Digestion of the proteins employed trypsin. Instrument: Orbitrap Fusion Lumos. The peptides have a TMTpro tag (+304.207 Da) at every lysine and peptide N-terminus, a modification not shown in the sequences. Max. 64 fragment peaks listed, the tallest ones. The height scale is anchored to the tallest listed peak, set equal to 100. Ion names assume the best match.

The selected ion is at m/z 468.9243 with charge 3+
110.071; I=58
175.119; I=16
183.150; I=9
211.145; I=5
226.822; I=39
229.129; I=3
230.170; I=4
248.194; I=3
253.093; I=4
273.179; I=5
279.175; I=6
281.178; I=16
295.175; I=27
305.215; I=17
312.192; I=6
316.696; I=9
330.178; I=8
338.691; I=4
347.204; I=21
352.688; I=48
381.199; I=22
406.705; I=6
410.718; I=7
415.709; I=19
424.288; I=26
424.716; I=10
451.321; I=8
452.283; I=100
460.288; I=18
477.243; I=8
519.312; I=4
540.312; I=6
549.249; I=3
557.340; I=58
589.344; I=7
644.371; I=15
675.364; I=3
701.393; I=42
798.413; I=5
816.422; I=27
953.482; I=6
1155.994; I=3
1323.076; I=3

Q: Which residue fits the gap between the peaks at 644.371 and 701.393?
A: A gap of 57.022 fits glycine (G), residue mass 57.021.

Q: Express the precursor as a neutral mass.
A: (m/z − 1.00728) × 3 = 1403.751 Da.

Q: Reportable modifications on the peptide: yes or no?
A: No modification to report.

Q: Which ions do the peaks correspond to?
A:
y1	175.119
y3	347.204
y4	460.288
y5	557.340
y5^2+	279.175
y6	644.371
y7	701.393
y8	816.422
y9	953.482
y9^2+	477.243
b1	452.283
b2	589.344
b2^2+	295.175
b3^2+	352.688
b4^2+	381.199
b5^2+	424.716
y2-NH3	229.129
y3-NH3	330.178
y5-NH3	540.312
y8-H2O	798.413
b5-H2O^2+	415.709
a1	424.288
int(PI-CO)	183.150
int(PI)	211.145
int(HD)	253.093
int(PIT)	312.192
H immonium	110.071
intact tag	305.215

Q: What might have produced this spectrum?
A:
1. FHDGSPITAR (confidence 0.99)